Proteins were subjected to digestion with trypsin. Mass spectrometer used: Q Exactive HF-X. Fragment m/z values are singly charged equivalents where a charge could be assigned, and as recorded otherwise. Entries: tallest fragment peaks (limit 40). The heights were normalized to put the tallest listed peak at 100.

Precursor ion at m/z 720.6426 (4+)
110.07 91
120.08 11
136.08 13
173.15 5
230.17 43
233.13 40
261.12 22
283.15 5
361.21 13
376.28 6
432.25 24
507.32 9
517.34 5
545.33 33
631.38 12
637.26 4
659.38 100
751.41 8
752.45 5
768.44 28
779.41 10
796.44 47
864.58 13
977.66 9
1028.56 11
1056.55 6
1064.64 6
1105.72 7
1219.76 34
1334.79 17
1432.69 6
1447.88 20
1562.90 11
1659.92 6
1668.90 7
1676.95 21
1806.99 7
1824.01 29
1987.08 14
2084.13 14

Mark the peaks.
[(507.32, "y2 +K[TMT6plex]M"), (864.58, "y3 +K[TMT6plex]"), (977.66, "y4 +I"), (1105.72, "y5 +Q"), (1219.76, "y6 +N"), (1334.79, "y7 +D"), (1447.88, "y8 +L"), (1562.90, "y9 +D"), (1676.95, "y10 +N"), (1824.01, "y11 +F"), (1987.08, "y12 +Y"), (2084.13, "y13 +P"), (361.21, "b1 +[TMT6plex]-M"), (432.25, "b2 +A"), (545.33, "b3 +L"), (659.38, "b4 +N"), (796.44, "b5 +H"), (1056.55, "b7 +PY"), (1432.69, "b10 +FND"), (1659.92, "y10-NH3"), (1806.99, "y11-NH3"), (779.41, "b5-NH3"), (517.34, "a3"), (631.38, "a4"), (768.44, "a5"), (1028.56, "a7"), (233.13, "internal PY-CO"), (261.12, "internal PY"), (637.26, "internal PYFND"), (110.07, "H immonium"), (120.08, "F immonium"), (136.08, "Y immonium"), (230.17, "cleaved tag")]

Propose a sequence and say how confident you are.
  [TMT6plex]-MALNHPYFNDLDNQIK[TMT6plex]K[TMT6plex]M | 0.99

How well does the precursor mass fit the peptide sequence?
The error is -1.0 ppm relative to the theoretical m/z of 720.6433.

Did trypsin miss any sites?
The number of missed sites is 2: after K16 and K17.

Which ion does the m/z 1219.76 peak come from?
Identity of m/z 1219.76: y6 - the last 6 residues (NQIKKM), charge 1+.

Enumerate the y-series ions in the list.
y2, y3, y4, y5, y6, y7, y8, y9, y10, y11, y12 and y13.